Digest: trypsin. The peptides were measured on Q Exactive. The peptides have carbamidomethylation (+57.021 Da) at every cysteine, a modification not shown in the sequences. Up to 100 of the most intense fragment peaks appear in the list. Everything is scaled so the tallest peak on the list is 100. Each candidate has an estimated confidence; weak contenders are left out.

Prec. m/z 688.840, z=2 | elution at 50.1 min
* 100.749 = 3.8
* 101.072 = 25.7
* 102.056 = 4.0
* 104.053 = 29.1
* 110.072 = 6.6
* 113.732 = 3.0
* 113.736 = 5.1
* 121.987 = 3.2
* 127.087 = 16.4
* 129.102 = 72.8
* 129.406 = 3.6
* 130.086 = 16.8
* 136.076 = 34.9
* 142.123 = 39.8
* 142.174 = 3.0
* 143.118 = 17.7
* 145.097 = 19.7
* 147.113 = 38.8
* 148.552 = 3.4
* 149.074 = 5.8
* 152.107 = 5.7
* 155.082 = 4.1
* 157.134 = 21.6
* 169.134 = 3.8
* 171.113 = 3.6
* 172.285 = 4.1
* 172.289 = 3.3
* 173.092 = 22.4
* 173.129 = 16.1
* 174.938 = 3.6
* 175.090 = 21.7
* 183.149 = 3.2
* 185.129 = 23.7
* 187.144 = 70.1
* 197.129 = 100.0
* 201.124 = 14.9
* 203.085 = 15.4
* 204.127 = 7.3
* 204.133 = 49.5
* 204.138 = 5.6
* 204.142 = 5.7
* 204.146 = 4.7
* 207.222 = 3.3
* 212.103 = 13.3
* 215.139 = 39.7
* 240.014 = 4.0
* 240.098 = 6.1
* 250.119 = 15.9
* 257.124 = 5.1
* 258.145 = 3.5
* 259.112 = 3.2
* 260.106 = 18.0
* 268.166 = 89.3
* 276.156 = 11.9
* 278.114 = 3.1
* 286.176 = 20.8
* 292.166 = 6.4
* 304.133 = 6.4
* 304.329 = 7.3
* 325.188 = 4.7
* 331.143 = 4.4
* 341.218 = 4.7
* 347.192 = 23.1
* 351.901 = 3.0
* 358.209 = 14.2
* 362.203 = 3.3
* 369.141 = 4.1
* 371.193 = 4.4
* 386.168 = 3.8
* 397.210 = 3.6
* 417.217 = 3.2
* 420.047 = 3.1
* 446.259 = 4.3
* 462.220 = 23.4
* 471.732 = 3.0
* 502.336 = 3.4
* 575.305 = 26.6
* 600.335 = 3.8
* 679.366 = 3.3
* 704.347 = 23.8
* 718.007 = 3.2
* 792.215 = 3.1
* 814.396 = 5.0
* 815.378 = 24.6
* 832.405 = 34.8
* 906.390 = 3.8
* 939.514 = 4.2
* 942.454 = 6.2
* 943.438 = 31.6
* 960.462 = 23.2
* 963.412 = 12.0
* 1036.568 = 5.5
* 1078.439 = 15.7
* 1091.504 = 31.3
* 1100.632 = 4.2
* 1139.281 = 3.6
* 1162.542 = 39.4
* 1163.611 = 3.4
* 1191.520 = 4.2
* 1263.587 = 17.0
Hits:
1. ITAMQQELDAEK	high
Calculated mass: 1375.6653 Da
Intensity explained: 66%
Bond coverage: 11 of 11
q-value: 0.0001
Residues whose order the peaks leave open: none
Ions assigned: 147.113 y1, 276.156 y2, 347.192 y3, 462.220 y4, 575.305 y5, 704.347 y6, 832.405 y7, 960.462 y8, 1091.504 y9, 1162.542 y10, 1263.587 y11, 215.139 b2, 286.176 b3, 417.217 b4, 129.102 y1-H2O, 130.086 y1-NH3, 258.145 y2-H2O, 814.396 y7-H2O, 815.378 y7-NH3, 942.454 y8-H2O, 943.438 y8-NH3, 471.732 y8-H2O 2+, 197.129 b2-H2O, 268.166 b3-H2O, 187.144 a2, 145.097 TA-CO internal, 155.082 TA-H2O internal, 173.092 TA internal, 175.090 AM-CO internal, 203.085 AM internal, 257.124 QQ internal, 260.106 MQ internal, 304.133 TAM internal, 331.143 AMQ internal, 371.193 QEL internal, 386.168 QQE internal, 101.072 imm Q, 102.056 imm E, 104.053 imm M
Probably co-isolated: AVYKPIYNHDTGNKDPPELIEPNK (4+), giving 171.113 b2, 358.209 y3, 600.335 y5, 939.514 y8, 1036.568 y9